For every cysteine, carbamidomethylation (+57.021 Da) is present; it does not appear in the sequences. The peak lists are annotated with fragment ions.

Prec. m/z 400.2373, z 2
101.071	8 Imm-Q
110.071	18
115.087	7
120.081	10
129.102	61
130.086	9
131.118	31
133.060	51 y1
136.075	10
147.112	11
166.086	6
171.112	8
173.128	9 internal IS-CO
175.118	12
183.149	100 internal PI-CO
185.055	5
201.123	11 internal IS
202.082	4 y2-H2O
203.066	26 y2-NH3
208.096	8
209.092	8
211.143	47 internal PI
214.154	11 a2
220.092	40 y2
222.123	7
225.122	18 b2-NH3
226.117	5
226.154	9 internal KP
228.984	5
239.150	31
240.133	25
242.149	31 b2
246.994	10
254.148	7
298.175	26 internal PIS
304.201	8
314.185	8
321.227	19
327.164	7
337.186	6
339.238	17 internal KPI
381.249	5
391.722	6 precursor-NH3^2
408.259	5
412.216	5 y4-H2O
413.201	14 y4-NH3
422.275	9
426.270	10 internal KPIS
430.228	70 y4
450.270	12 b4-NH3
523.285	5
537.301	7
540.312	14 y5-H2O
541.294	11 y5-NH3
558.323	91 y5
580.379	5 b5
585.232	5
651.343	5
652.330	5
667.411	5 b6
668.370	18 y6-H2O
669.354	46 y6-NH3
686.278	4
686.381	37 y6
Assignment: IQKPISN
How sure: firm
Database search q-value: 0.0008 | Protein: Calponin-homology (CH) domain-containing protein (Bma-cpn-3, A0A4E9FIT2) | Precursor neutral mass: 798.460 Da | Termini: one end was not made by the enzyme

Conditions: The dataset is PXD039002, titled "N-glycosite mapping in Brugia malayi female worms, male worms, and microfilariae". Organism(s): Brugia malayi. Sample details: material: microfilariae; time: microfilariae; treatment: PNGase F deglycosylation in 18O water; extract: total tryptic peptides (no enrichment). Peptides were generated by digestion with trypsin. The fragmentation method was HCD, and the measurements were made on Q Exactive.